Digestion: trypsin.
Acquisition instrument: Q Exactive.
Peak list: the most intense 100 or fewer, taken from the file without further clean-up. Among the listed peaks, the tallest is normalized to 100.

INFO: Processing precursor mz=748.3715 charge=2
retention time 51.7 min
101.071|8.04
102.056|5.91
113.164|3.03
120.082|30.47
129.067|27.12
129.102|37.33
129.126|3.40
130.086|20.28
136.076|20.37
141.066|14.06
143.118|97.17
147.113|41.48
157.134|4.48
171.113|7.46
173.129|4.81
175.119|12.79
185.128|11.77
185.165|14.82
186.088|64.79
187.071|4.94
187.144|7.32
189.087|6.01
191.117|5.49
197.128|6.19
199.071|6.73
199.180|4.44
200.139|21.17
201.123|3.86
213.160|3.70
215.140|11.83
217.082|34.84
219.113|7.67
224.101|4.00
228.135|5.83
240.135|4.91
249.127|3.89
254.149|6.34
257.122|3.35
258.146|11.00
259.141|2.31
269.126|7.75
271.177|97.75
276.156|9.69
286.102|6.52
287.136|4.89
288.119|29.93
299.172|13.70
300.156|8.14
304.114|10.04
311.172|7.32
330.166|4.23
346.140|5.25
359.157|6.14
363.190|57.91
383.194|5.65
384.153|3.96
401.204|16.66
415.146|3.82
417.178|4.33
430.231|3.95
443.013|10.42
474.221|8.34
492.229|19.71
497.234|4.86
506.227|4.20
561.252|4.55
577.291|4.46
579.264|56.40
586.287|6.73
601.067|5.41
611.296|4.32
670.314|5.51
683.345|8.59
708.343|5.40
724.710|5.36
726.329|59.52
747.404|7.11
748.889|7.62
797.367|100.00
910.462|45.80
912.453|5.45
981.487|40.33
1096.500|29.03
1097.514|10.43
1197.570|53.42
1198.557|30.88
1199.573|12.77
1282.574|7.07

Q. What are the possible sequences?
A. AGGITDAIAFSESEK
Estimated probability: 99%

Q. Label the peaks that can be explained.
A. a2 = 101.071; imm(E) = 102.056; imm(F) = 120.082; b2 = 129.067; y1-H2O = 129.102; y1-NH3 = 130.086; GI-CO internal = 143.118; y1 = 147.113; AI-CO internal = 157.134; GI internal = 171.113; AI internal = 185.128; b3 = 186.088; DA internal = 187.071; IT-CO internal = 187.144; TD-CO internal = 189.087; AF-CO internal = 191.117; IT-H2O internal = 197.128; TD-H2O internal = 199.071; IT internal = 215.140; TD internal = 217.082; AF internal = 219.113; GGI internal = 228.135; y2-H2O = 258.146; a4 = 271.177; y2 = 276.156; SES-H2O internal = 286.102; TDA internal = 288.119; b4 = 299.172; DAI internal = 300.156; SES internal = 304.114; ITD internal = 330.166; y3 = 363.190; ITDA internal = 401.204; y4-H2O = 474.221; y4 = 492.229; b6-H2O = 497.234; y5-H2O = 561.252; y5 = 579.264; b7 = 586.287; y6 = 726.329; y7 = 797.367; y8 = 910.462; y9 = 981.487; y10 = 1096.500; y11 = 1197.570

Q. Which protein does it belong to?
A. Gamma-glutamyl phosphate reductase (proA, A0A0B7GY54, Treponema phagedenis), residues 165 to 179.